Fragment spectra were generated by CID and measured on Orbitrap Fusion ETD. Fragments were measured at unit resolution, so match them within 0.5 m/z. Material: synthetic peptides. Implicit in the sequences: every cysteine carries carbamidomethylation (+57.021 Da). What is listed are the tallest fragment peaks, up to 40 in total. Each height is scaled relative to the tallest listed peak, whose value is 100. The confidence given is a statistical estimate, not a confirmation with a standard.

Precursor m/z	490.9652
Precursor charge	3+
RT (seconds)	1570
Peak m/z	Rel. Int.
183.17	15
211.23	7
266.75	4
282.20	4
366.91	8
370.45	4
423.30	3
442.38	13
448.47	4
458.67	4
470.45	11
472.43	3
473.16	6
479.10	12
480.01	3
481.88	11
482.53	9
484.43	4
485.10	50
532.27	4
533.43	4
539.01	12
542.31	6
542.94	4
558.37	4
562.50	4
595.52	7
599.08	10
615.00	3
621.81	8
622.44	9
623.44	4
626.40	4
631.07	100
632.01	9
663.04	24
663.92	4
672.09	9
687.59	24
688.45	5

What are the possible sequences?
1. PIALHAELTHLKK (99%)

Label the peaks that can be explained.
631.07 [y11²⁺], 485.10 [parent-H2O³⁺], 687.59 [y12²⁺], 663.04 [b12²⁺], 183.17 [a2], 442.38 [b12³⁺], 539.01 [y9²⁺], 470.45 [y8²⁺], 599.08 [b11²⁺], 366.91 [b7²⁺], 595.52 [y10²⁺], 211.23 [b2], 542.31 [b10²⁺], 532.27 [b5], 626.40 [y5], 282.20 [b3], 423.30 [b8²⁺]

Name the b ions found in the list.
b2, b3, b5, b7, b8, b10, b11 and b12.